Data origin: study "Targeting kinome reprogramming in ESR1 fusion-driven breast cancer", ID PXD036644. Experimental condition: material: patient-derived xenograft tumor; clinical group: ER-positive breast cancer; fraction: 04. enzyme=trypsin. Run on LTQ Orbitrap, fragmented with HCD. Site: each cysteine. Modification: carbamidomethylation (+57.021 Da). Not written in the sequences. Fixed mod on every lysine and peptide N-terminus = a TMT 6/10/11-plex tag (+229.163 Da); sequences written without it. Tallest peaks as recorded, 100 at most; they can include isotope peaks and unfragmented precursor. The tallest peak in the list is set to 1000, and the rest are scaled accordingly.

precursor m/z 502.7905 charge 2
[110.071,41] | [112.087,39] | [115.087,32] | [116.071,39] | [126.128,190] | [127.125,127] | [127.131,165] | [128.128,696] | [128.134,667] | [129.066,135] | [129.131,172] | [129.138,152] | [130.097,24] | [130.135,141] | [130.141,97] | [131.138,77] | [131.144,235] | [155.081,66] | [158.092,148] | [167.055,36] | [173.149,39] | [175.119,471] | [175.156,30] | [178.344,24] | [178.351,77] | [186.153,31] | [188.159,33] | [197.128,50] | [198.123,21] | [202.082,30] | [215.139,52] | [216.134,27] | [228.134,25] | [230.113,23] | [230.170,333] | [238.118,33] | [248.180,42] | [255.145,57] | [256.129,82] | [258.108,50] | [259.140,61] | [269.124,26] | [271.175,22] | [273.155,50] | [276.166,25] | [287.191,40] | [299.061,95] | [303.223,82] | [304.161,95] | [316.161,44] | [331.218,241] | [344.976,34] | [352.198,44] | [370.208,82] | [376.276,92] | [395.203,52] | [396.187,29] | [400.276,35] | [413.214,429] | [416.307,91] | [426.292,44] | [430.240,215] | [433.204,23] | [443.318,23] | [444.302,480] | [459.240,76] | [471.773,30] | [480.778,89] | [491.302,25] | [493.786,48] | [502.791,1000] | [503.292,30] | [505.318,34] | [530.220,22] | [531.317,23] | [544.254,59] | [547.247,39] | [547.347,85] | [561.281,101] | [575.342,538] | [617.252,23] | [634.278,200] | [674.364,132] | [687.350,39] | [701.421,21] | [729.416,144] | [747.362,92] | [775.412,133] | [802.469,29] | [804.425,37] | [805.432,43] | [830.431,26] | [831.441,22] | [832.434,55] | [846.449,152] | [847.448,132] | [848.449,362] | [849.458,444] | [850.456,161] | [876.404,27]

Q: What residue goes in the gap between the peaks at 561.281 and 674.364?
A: The observed gap, 113.083, agrees with the residue mass of leucine or isoleucine (L/I), 113.084.

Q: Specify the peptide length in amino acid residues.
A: The peptide is 7 residues long.

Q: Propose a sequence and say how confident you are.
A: TIMPGTR
Est. probability: 90%

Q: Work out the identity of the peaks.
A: 112.087 (immonium R-NH3), 126.128 (tag reporter), 127.125 (tag reporter), 127.131 (tag reporter), 128.128 (tag reporter), 128.134 (tag reporter), 129.131 (tag reporter), 129.138 (tag reporter), 130.135 (tag reporter), 130.141 (tag reporter), 131.138 (tag reporter), 131.144 (tag reporter), 155.081 (PG internal), 158.092 (y1-NH3), 175.119 (y1), 230.170 (tag ion), 238.118 (PGT-H2O internal), 256.129 (PGT internal), 259.140 (y2-NH3), 276.166 (y2), 303.223 (a1), 316.161 (y3-NH3), 331.218 (b1), 413.214 (y4-NH3), 416.307 (a2), 426.292 (b2-H2O), 430.240 (y4), 444.302 (b2), 493.786 (prec-H2O^2), 502.791 (prec^2), 503.292 (prec^2 isotope), 544.254 (y5-NH3), 547.347 (a3), 561.281 (y5), 575.342 (b3), 674.364 (y6), 701.421 (a5), 729.416 (b5)

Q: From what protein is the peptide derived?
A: Four and a half LIM domains protein 2 (FHL2, Q14192, Homo sapiens), residues 107 to 113 (other genes whose proteins hold it: 1).